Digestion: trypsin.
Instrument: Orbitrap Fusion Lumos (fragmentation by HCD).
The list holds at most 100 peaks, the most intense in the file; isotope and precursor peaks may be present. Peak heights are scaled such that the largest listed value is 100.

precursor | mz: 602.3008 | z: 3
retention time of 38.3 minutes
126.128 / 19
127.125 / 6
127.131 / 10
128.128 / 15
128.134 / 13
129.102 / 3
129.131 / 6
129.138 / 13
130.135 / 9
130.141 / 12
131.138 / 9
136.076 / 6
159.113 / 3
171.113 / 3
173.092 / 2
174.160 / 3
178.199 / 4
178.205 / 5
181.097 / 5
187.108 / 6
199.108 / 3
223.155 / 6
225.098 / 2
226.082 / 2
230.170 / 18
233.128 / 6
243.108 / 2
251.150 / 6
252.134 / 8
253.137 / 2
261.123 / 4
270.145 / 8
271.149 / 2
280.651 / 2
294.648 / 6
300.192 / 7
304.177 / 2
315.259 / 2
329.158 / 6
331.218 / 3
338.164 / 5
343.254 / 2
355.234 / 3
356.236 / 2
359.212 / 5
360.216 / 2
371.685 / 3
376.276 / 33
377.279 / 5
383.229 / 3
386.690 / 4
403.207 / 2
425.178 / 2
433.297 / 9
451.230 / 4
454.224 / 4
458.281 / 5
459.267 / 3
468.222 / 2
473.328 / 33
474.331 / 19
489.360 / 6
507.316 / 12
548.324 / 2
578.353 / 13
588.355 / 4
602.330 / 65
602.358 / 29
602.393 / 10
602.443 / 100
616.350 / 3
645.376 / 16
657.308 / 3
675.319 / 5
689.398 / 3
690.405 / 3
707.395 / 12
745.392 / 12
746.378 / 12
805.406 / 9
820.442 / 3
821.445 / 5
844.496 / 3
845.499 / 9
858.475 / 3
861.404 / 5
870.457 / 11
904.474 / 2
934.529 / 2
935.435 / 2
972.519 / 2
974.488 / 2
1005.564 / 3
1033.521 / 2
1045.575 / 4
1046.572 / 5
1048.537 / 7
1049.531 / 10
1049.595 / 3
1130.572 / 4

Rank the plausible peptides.
1. HLAEHSPYYEAMK(tmt), high, 99%

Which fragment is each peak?
376.276: y1
507.316: y2
578.353: y3
707.395: y4
870.457: y5
1033.521: y6
1130.572: y7
251.150: b2
451.230: b4
294.648: b5^2
675.319: b6
338.164: b6^2
386.690: b7^2
935.435: b8
468.222: b8^2
304.177: b3-H2O
657.308: b6-H2O
329.158: b6-H2O^2
223.155: a2
425.178: AEHS internal
136.076: imm Y
230.170: cleaved tag
126.128: reporter ion
127.125: reporter ion
127.131: reporter ion
128.128: reporter ion
128.134: reporter ion
129.131: reporter ion
129.138: reporter ion
130.135: reporter ion
130.141: reporter ion
131.138: reporter ion
377.279: y1 13C

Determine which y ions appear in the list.
y1, y2, y3, y4, y5, y6 and y7.

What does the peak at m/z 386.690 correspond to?
m/z 386.690 is identified as b7^2, representing the first 7 residues (HLAEHSP), charge 2+.

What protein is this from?
Heat shock protein 75 kDa, mitochondrial (Trap1, Q9CQN1), residues 508 to 520.

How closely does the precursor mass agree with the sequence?
With a calculated m/z of 602.3012, the error comes to -0.6 ppm.